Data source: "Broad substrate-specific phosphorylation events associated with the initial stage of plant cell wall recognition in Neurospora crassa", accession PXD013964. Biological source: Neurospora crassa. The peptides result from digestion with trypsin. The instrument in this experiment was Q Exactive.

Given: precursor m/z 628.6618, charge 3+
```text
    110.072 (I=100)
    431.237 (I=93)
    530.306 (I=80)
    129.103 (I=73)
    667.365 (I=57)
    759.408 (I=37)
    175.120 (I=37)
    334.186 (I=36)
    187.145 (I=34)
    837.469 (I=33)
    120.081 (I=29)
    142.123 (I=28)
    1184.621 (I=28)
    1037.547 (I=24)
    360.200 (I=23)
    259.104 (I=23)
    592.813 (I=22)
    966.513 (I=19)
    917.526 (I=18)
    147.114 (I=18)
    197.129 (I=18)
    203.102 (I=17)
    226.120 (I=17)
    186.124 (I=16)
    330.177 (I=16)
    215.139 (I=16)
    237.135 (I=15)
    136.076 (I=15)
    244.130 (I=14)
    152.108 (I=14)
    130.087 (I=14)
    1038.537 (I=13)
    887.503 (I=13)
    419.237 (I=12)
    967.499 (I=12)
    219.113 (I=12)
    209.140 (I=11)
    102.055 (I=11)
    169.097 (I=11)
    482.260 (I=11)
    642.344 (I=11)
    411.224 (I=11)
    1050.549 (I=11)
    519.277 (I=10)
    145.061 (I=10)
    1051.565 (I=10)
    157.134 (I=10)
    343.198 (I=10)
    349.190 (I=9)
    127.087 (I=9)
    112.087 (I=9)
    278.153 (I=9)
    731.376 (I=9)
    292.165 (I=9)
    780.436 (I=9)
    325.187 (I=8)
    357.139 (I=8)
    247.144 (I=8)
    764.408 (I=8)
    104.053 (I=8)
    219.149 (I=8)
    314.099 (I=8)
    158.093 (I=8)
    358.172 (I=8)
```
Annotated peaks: 102.055: immonium E, 110.072: immonium H, 112.087: immonium R-NH3, 120.081: immonium F, 145.061: b2, 158.093: y1-NH3, 175.120: y1, 209.140: HV-CO internal, 219.113: FA internal, 219.149: VF-CO internal, 237.135: HV internal, 244.130: DK internal, 247.144: VF internal, 259.104: b3, 330.177: a4, 334.186: y6++, 343.198: VDK internal, 358.172: b4, 360.200: y3, 419.237: y8++, 431.237: y4, 519.277: y10++, 530.306: y5, 592.813: y11++, 642.344: y12++, 667.365: y6, 837.469: y8, 966.513: y9, 1037.547: y10, 1184.621: y11
Best candidate: GSNVDKVFAEGLHVAGQR (prob. 99%)
Formula: C81H130N26O26
Bond coverage: 13 of 17
Protein match: Profilin (NCU06397, V5IQ46)
Location: 57-74
Order taken from the database: G1-S2, D5-K6, G11-L12, G16-Q17